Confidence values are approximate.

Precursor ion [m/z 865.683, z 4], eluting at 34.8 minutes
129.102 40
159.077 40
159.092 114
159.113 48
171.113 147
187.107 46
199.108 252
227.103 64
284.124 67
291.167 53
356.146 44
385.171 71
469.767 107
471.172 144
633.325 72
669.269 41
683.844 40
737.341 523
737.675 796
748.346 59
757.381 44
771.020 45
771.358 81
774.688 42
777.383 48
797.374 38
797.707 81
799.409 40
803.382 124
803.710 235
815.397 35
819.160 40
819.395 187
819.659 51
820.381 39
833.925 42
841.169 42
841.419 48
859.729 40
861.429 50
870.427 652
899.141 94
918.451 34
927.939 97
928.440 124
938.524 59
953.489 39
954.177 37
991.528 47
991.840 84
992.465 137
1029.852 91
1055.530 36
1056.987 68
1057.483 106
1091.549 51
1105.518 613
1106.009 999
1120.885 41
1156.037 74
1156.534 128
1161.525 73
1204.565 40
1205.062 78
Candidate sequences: {"VSWDNYVTVSKADAEKLGLVNDHVAN[+0.9840]GGLDGSK": "highly likely"}
Mods: deamidation on N26; Share of listed intensity explained: 15%; Backbone bonds with an ion: 14 of 32; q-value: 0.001; Protein's organism: Cellulophaga lytica
Fragment annotation:
129.102 40 y1-18
159.077 40 none
159.092 114 imm. W
159.113 48 a2
171.113 147 none
187.107 46 b2
199.108 252 none
227.103 64 none
284.124 67 none
291.167 53 y3
356.146 44 none
385.171 71 none
469.767 107 none
471.172 144 none
633.325 72 y7
669.269 41 none
683.844 40 none
737.341 523 none
737.675 796 none
748.346 59 y8
757.381 44 none
771.020 45 none
771.358 81 none
774.688 42 none
777.383 48 y16^2
797.374 38 none
797.707 81 none
799.409 40 y24^3
803.382 124 none
803.710 235 none
815.397 35 none
819.160 40 y31^4
819.395 187 y9
819.659 51 none
820.381 39 none
833.925 42 y17^2
841.169 42 none
841.419 48 none
859.729 40 none
861.429 50 prec-17^4
870.427 652 none
899.141 94 y27^3
918.451 34 y10
927.939 97 none
928.440 124 none
938.524 59 none
953.489 39 y28^3
954.177 37 none
991.528 47 none
991.840 84 none
992.465 137 none
1029.852 91 y30^3
1055.530 36 y11
1056.987 68 none
1057.483 106 none
1091.549 51 none
1105.518 613 none
1106.009 999 none
1120.885 41 y32^3
1156.037 74 none
1156.534 128 none
1161.525 73 none
1204.565 40 none
1205.062 78 none

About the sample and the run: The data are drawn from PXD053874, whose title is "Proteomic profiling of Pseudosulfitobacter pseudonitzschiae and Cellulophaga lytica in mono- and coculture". Species in the dataset: Cellulophaga lytica and Pseudosulfitobacter pseudonitzschiae. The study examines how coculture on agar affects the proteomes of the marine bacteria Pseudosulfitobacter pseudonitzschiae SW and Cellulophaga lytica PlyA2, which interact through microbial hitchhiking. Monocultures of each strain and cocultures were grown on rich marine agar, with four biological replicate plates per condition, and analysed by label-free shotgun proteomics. Experimental condition: material: cells from agar colonies; medium: RMAR agar (1.2% agar). Enzyme: trypsin. Acquisition details: instrument Orbitrap Exploris 480, fragmentation HCD.